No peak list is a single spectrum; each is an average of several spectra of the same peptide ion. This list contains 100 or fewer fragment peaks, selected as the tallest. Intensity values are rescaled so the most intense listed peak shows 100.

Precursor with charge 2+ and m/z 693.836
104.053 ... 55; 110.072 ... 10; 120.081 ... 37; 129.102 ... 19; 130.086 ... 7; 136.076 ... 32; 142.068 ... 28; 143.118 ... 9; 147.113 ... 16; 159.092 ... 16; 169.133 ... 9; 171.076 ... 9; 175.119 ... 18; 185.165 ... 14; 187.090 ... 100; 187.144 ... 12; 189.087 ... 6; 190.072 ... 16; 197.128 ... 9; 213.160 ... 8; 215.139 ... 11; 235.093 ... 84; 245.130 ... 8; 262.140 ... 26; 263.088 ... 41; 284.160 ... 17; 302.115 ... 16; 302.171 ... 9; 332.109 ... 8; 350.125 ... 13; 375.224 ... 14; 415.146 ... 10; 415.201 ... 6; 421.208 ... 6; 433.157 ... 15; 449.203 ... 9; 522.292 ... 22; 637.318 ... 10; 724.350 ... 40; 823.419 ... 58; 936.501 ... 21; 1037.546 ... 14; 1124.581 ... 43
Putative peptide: MMSTIVSDFIDK
Assignment confidence: 99%
Theoretical neutral mass: 1385.6571 Da; Share of listed intensity explained: 68%; From protein: Lipopolysaccharide core biosynthesis protein WaaS (waaS, P27126); Position in protein: 300-311; Stretches of unproven order: none
Assignments: a2 (235.093) | y7 (823.419) | immonium M (104.053) | y10 (1124.581) | b2 (263.088) | y6 (724.350) | immonium F (120.081) | y2 (262.140) | y4 (522.292) | y8 (936.501) | y1-H2O (129.102) | int(STI-H2O) (284.160) | y1 (147.113) | b4-H2O (433.157) | y9 (1037.546) | y3 (375.224) | int(IV-CO) (185.165) | int(TI-CO) (187.144) | int(TI) (215.139) | y5 (637.318) | int(TI-H2O) (197.128) | int(VSDF) (449.203) | int(STI) (302.171) | int(ST-H2O) (171.076) | int(IV) (213.160) | b3-H2O (332.109) | y1-NH3 (130.086) | int(ST) (189.087)

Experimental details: The sample was prepared from Escherichia coli. The spectra were recorded with HCD fragmentation.